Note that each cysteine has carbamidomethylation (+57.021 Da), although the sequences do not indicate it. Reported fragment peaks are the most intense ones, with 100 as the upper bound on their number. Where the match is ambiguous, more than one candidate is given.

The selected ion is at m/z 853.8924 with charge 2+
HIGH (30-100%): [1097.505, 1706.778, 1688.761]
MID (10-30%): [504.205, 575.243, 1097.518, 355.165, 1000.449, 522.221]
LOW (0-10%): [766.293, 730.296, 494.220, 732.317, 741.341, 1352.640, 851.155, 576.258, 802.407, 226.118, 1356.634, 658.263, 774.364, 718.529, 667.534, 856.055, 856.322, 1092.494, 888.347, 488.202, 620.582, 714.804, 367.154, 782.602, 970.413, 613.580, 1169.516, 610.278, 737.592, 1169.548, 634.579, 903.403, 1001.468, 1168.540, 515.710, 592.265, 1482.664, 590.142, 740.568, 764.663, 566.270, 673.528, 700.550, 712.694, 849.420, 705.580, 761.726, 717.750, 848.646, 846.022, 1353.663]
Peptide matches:
- QPEPSAPPEGEEASGPK (prob. 90%)
Modifications: none
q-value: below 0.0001
From protein: Paralemmin 3 (PALM3, A0A3Q1LZW1)
Organism: Bos taurus
Fragment annotation: y(11)+ 1097.505, p+ 1706.778, b(3)+ 355.165, y(10)+ 1000.449, b(5)-NH3+ 522.221, y(15)++ 741.341, y(14)+ 1352.640, y(12)-NH3++ 576.258, b(2)+ 226.118, y(8)+ 774.364, b(6)+ 610.278, y(12)+ 13C 1169.548, y(9)+ 903.403, y(12)+ 1168.540, b(6)-H2O+ 592.265

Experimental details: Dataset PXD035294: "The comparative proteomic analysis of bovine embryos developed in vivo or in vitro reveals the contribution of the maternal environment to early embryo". The sample comes from Bos taurus. Cleaved with trypsin. Data were collected on timsTOF.